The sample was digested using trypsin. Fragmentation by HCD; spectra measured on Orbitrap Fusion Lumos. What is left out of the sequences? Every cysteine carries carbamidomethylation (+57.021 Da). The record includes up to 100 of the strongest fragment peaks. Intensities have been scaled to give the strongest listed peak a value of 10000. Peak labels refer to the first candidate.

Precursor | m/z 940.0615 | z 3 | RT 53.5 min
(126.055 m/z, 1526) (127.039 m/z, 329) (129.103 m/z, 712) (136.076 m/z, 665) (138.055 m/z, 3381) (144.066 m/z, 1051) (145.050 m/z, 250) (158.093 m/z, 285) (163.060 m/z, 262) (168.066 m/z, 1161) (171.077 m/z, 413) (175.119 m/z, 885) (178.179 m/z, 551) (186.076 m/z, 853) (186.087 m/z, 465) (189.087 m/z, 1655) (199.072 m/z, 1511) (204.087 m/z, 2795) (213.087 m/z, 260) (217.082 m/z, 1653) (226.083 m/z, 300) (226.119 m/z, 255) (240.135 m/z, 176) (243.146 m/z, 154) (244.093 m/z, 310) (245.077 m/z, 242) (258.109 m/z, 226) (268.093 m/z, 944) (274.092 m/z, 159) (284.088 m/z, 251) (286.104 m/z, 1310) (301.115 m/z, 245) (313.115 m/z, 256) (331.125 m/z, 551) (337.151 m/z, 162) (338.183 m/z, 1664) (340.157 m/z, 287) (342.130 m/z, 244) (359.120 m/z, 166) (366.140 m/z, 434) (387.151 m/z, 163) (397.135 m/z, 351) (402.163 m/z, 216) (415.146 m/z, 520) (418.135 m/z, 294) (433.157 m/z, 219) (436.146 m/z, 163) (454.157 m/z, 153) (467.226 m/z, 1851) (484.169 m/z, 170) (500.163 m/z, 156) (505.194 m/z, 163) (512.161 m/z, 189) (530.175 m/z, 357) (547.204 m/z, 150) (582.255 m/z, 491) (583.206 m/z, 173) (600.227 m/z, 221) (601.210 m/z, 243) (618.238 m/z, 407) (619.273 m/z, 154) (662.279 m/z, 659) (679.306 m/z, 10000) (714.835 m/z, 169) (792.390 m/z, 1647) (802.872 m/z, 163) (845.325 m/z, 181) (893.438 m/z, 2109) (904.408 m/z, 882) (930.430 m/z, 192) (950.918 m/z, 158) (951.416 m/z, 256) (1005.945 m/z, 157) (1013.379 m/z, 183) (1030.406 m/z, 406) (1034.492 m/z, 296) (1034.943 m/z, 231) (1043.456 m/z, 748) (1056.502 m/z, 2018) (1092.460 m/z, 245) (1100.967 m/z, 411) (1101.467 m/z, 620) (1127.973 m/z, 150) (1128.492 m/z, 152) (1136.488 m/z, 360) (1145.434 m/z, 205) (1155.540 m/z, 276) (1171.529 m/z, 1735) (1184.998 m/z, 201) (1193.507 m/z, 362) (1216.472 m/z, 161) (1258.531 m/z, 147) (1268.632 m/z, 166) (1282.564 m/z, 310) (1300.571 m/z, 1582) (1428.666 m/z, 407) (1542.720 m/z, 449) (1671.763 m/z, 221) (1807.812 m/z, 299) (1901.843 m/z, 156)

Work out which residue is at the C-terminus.
R, arginine.

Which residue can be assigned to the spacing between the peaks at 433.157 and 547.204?
The gap amounts to 114.047; the matching residue is asparagine (N) at residue mass 114.043.

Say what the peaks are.
175.119 y1; 338.183 y2; 467.226 y3; 582.255 y4; 679.306 y5; 340.157 y5 2+; 792.390 y6; 893.438 y7; 1056.502 y8; 1171.529 y9; 1300.571 y10; 1428.666 y11; 714.835 y11 2+; 1542.720 y12; 1671.763 y13; 950.918 y15 2+; 1043.456 y17 2+; 1100.967 y18 2+; 1136.488 y19 2+; 1193.507 y20 2+; 217.082 b2; 433.157 b4; 547.204 b5; 618.238 b6; 158.093 y1-NH3; 662.279 y5-NH3; 1282.564 y10-H2O; 1005.945 y16-H2O 2+; 1034.943 y17-NH3 2+; 1092.460 y18-NH3 2+; 1127.973 y19-NH3 2+; 1184.998 y20-NH3 2+; 199.072 b2-H2O; 286.104 b3-H2O; 415.146 b4-H2O; 530.175 b5-NH3; 600.227 b6-H2O; 601.210 b6-NH3; 189.087 a2; 186.087 int NA; 213.087 int PD; 226.083 int EN-H2O; 243.146 int NK; 244.093 int EN; 245.077 int DE; 301.115 int NAD; 313.115 int SEN-H2O; 331.125 int SEN; 342.130 int PDE; 359.120 int NDE; 402.163 int SENA; 505.194 int PDEY; 136.076 immonium Y; 951.416 y15 2+ 13C; 1101.467 y18 2+ 13C

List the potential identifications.
DTSENADGQNDENKEDYTIPDEYR, probability 0.99